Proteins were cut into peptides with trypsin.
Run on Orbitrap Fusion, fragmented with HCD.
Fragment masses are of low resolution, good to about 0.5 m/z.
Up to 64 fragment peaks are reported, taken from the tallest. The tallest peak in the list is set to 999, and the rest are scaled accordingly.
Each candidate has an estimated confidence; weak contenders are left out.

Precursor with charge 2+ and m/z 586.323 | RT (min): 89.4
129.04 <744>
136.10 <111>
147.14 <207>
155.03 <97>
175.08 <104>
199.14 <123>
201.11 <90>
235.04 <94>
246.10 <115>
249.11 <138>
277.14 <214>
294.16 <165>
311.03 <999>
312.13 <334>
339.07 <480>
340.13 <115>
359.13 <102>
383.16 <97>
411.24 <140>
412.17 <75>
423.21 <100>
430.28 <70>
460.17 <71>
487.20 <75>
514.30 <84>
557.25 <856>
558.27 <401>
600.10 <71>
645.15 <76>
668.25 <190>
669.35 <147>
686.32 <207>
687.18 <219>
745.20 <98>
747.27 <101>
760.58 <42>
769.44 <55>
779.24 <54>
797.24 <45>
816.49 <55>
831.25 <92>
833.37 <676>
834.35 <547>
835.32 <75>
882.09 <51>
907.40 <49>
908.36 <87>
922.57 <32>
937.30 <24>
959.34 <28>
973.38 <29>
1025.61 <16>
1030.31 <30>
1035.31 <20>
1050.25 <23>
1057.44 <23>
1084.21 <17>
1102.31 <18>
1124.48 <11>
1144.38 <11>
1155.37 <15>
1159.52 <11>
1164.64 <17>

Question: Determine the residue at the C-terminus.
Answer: The residue is lysine (K).

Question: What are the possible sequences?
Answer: {"(pyro)-QAGVFEPTLVK": 0.99}

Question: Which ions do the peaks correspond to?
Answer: 311.03: a(4), 557.25: y(5), 129.04: y(1)-H2O, 833.37: y(7), 339.07: b(4), 558.27: y(5) iso1, 686.32: y(6), 147.14: y(1), 668.25: y(6)-H2O, 246.10: y(2), 359.13: y(3), 155.03: a(2), 908.36: b(9)-H2O, 460.17: y(4), 816.49: y(7)-NH3

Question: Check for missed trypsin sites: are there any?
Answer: None were missed.

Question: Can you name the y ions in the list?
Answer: y1, y2, y3, y4, y5, y6 and y7.